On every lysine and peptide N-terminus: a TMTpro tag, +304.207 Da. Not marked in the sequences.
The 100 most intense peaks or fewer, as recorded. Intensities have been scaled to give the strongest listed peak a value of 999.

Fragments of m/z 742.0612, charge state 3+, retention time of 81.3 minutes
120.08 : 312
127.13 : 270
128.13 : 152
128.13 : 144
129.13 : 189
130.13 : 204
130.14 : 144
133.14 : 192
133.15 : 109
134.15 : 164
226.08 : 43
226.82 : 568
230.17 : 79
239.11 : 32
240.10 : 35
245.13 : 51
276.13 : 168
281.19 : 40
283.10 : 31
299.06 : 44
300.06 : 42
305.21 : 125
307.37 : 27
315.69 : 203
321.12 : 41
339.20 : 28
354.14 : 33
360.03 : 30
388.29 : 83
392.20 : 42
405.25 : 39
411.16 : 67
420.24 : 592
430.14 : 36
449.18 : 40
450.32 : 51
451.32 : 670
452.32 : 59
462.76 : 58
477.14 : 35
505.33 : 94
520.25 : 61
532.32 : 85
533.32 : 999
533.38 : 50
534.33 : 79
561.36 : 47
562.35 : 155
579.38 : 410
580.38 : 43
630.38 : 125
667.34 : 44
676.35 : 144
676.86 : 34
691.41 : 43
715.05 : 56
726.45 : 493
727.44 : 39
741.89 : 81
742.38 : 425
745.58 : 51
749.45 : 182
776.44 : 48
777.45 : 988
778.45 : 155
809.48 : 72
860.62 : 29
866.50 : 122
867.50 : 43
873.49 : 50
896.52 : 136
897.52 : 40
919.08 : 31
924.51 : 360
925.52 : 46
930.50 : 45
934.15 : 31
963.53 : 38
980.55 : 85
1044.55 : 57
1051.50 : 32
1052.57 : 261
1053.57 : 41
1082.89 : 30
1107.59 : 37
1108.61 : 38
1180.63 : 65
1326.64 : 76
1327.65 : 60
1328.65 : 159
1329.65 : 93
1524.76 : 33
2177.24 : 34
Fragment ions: immonium F (120.08) | tag reporter (127.13) | tag reporter (128.13) | tag reporter (128.13) | tag reporter (129.13) | tag reporter (130.13) | tag reporter (130.14) | tag reporter (133.14) | tag reporter (133.15) | tag reporter (134.15) | internal-PF (245.13) | internal-FQ (276.13) | tag ion (305.21) | internal-PFF (392.20) | b1 (420.24) | y1 (451.32) | y1 M+1 (452.32) | a2 (505.33) | internal-PFFQ (520.25) | b2 (533.32) | b2 M+1 (534.33) | y2-18 (561.36) | y2-17 (562.35) | y2 (579.38) | y2 M+1 (580.38) | b3 (630.38) | y3 (726.45) | y3 M+1 (727.44) | a4 (749.45) | b4 (777.45) | b4 M+1 (778.45) | y4-64 (809.48) | y5-64 (866.50) | y5-64 M+1 (867.50) | y4 (873.49) | a5 (896.52) | a5 M+1 (897.52) | b5 (924.51) | b5 M+1 (925.52) | y5 (930.50) | y6-64 (980.55) | y6 (1044.55) | b6 (1052.57) | b6 M+1 (1053.57) | y7-64 (1108.61) | b7 (1180.63)
Candidate: DIPFFQQNGM(+15.99)FQK
Reliability: high, 99%
Chemical formula: C90[13C]14H156N20[15N]4O27S | Precursor error: -1.2 ppm | Matched intensity: 72% | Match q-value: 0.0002 | Neutral mass: 2223.162 Da

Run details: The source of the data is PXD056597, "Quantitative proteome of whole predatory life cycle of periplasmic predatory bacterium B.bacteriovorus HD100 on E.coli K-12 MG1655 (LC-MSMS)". Organism of origin: Bdellovibrio bacteriovorus HD100. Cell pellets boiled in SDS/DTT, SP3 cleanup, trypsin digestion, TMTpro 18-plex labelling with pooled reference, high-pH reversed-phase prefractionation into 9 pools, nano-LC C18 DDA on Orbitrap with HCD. Sample details: strain: HD100 and K-12 MG1655; material: cell pellet; genotype: wild type; medium: Ca/HEPES buffer. The proteins underwent trypsin digestion. Instrument of acquisition: Orbitrap Fusion Lumos.